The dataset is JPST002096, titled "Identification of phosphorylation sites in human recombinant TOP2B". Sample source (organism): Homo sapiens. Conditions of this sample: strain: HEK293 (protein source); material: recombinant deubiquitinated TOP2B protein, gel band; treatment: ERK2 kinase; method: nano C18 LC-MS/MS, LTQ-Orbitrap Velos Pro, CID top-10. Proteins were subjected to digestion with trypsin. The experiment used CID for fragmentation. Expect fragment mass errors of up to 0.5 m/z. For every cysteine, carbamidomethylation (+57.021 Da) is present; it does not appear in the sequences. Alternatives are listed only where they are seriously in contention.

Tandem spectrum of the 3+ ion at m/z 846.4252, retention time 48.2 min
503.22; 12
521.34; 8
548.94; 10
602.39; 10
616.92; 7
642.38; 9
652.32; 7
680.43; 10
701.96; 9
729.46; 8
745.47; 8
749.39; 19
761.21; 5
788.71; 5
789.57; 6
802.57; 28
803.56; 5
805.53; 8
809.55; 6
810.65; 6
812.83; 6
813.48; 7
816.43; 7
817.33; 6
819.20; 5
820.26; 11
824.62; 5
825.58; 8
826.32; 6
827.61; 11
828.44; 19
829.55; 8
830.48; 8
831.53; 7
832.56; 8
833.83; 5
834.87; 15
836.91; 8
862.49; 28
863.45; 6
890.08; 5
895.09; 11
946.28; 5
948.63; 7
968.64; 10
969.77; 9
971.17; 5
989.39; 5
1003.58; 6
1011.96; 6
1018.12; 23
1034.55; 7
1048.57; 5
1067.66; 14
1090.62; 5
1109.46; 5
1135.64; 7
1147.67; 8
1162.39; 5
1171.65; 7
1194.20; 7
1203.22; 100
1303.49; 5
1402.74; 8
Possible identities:
- GTIQELGQNQYAVSGEIFVVDRN | probable
Theoretical neutral mass: 2536.2558 Da
Error: -0.8 ppm
Cleavage: one end was not made by the enzyme
Residues the ladder does not order: G1-L6, G7-Y11, G15-E16, D21-R22
Annotated peaks: 503.22: y4+ | 602.39: y5+ | 616.92: b11++ | 642.38: b6+ | 652.32: b12++ | 701.96: b13++ | 745.47: b14++ | 749.39: y6+ | 862.49: y7+ | 863.45: y7+ 13C | 895.09: b17++ | 948.63: y17++ | 968.64: b18++ | 1018.12: b19++ | 1048.57: y9+ | 1067.66: b20++ | 1135.64: y10+ | 1203.22: b22++ | 1402.74: b13+